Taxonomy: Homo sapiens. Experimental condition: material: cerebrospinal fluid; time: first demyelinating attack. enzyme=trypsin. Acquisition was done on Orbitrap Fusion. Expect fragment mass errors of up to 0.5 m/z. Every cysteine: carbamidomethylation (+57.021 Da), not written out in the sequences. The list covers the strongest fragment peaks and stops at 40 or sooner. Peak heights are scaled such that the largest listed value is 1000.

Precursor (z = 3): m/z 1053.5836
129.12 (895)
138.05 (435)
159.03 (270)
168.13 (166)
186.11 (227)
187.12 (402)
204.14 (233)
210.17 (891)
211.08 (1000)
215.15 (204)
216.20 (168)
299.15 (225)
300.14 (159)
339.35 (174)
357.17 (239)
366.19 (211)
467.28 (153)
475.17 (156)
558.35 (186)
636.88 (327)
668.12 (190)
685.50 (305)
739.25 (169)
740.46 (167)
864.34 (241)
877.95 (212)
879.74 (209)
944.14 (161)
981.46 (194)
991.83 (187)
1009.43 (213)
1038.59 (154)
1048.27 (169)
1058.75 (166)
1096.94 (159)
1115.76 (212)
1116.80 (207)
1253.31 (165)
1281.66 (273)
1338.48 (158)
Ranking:
1) SVLGQLGITKVFSNGADLSGVTEEAPLKLSK [90%]
Monoisotopic mass: 3157.7234 Da
Explained intensity: 34%
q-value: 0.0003
From protein: Alpha-1-antitrypsin (SERPINA1, P01009)
Taxon: Homo sapiens
Measured neutral mass: 3157.729 Da
Explained peaks: y1-H2O at 129.12, a2 at 159.03, b2 at 187.12, b4-H2O at 339.35, b4 at 357.17, b5-H2O at 467.28, y4 at 475.17, y10++ at 558.35, y6 at 685.50, y29+++ at 991.83, b11 at 1096.94, y10 at 1115.76, y25++ at 1281.66